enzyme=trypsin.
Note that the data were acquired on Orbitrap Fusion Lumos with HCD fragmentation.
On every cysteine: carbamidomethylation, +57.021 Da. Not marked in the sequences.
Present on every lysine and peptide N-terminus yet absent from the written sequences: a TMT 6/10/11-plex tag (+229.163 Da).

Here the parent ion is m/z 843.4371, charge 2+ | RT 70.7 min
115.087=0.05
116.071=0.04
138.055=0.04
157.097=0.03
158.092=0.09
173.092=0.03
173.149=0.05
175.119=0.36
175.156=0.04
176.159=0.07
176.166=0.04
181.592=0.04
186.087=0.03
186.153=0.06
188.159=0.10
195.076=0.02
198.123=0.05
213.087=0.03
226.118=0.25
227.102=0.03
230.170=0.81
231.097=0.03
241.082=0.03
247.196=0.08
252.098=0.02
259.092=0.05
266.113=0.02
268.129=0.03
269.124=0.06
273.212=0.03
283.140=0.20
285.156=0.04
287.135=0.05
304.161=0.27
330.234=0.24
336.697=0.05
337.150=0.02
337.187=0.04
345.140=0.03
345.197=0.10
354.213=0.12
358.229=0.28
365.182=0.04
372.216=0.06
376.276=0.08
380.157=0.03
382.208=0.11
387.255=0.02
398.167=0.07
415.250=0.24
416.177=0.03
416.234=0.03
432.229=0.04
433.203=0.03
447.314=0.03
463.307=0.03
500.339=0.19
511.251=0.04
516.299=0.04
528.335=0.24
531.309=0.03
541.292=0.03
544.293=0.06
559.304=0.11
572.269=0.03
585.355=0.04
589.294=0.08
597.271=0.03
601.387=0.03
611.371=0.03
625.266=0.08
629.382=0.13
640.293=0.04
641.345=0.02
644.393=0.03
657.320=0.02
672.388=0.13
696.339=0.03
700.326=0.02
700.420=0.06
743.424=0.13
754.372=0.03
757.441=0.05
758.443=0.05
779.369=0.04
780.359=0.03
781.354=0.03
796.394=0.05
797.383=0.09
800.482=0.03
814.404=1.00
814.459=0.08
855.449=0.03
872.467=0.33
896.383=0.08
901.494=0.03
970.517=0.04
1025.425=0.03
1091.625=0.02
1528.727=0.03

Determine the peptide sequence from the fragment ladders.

The uncharged mass of the precursor at m/z 843.4371 (2+) is 1684.860 Da.

y ladder, read from the C-terminal end, beginning with water plus a proton (19.018):
y1 175.119: +156.101 = R
y2 304.161: +129.042 = E
y3 433.203: +129.042 = E
y ion 589.294: +156.091 = possibly R, or G + V (order not shown)
y ion 814.404: +225.110 = possibly P + Q (order not shown)
Delta mass, final y ion to intact peptide (MH+): 871.46 = a gap of unknown composition

Reading the b ions from the N-terminus, with a proton (1.007) as the start:
b1 358.229: +357.222 = Q with the terminal +229.16
b2 415.250: +57.021 = G
b3 528.335: +113.085 = L/I
b4 629.382: +101.047 = T
b5 700.420: +71.038 = A
b6 757.441: +57.021 = G
b7 872.467: +115.026 = D

Reading, N- to C-terminus: QGLTAGD[225.110 Da][156.091 Da]EER (unresolved stretches are given as masses). Read L as L or I.

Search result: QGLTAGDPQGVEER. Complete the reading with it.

- PQ: calculated 225.111, observed 225.110
- GV: calculated 156.090, observed 156.091
The peptide's calculated mass is 1684.858 Da.

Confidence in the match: 99%
Matched peaks: internal GV 157.097 | y1-17 158.092 | internal TA 173.092 | y1 175.119 | internal QG 186.087 | internal PQ-28 198.123 | internal DP 213.087 | internal PQ 226.118 | intact tag 230.170 | internal EE-28 231.097 | internal EE-18 241.082 | internal EE 259.092 | internal PQG 283.140 | internal QGV 285.156 | y2-17 287.135 | y2 304.161 | a1 330.234 | internal TAGD 345.140 | b1 358.229 | internal PQGV 382.208 | a2 387.255 | internal GDPQ 398.167 | b2 415.250 | y3-17 416.177 | y3 433.203 | a3 500.339 | internal PQGVE 511.251 | b3 528.335 | y5-17 572.269 | y5 589.294 | a4 601.387 | b4-18 611.371 | b4 629.382 | internal PQGVEE 640.293 | y6-17 700.326 | b5 700.420 | b6 757.441 | y7-18 796.394 | y7-17 797.383 | y7 814.404 | b7 872.467